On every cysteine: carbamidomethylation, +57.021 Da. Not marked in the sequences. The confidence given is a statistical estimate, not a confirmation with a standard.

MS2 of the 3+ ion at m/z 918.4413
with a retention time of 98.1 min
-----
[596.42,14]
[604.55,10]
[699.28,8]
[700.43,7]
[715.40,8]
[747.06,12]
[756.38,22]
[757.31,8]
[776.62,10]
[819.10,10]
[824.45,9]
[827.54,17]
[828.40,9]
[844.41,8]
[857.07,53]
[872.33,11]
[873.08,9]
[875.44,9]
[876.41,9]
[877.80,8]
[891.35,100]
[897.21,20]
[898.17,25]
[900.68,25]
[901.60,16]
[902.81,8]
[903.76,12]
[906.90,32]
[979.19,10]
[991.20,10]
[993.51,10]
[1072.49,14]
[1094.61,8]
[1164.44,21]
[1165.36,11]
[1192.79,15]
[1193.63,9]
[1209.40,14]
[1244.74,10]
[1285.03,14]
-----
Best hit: QGPSGPSGERGPPGPM(+15.99)GPPGLAGPPGESGR
Confidence: 85%
Also possible: other (15%)
Modifications: oxidation on M16
Molecular formula: C115H181N37O40S
Explained intensity: 42%
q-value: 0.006
From protein: Alpha1 chain of type I collagen (COL1A1, A0A1S7J210)
Protein positions: 987-1016
Species: Sus scrofa
Order not fixed by the main ion series: Q1-G2, P3-S4, P6-S7, G8-E9, R10-G11, P12-G14, P15-G17, P19-L21, P24-R30
Labelled peaks:
- 596.42: y13^2
- 699.28: y7
- 715.40: y23^3
- 747.06: y16^2
- 756.38: y8
- 757.31: y8 iso1
- 776.62: y25^3
- 827.54: y9
- 828.40: y9 iso1
- 857.07: y28^3
- 872.33: y19^2
- 979.19: y21^2
- 993.51: b11-17
- 1072.49: y23^2
- 1094.61: y12
- 1164.44: y25^2
- 1192.79: y26^2
- 1285.03: y28^2

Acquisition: Source species: Sus scrofa domesticus. Proteomic characterisation of the extracellular matrix extracted from decellularised porcine breast fatty tissue, used to make hydrogels and porous scaffolds for spatial culture of human breast cells. Decellularisation with detergents (conventional method versus a modified method) was followed by protein extraction with a urea/thiourea gradient and LC-MS/MS identification. The sample: material: decellularized breast fatty tissue extracellular matrix. Digestion protease: trypsin. Mass spectrometer: LTQ Orbitrap Elite. MS2 resolution: low (0.5 m/z tolerance).